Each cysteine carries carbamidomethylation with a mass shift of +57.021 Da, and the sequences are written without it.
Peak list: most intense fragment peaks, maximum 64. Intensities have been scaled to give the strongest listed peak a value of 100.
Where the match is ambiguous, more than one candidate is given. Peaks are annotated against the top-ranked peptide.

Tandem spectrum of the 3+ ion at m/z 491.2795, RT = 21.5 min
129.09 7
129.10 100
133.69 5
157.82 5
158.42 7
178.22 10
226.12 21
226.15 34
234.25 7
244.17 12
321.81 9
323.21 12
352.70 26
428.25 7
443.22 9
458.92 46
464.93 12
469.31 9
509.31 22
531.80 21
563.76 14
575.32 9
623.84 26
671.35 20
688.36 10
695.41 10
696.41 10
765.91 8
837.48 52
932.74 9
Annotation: y10(2+) (575.32) | y11(2+) (623.84) | b2 (226.15) | b3 (323.21)
ID: KPPVTFAEKGELR
Reliability: 60%
Alternative assignments: none of these, probability 40%
Measured neutral mass: 1470.817 Da

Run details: The biological source of the sample is Homo sapiens. Recorded for this sample: material: retinal pigment epithelium, organelle-enriched fraction; clinical group: early AMD (Minnesota Grading System stage 2). Digested with trypsin. Mass spectrometer used: Orbitrap Fusion Lumos.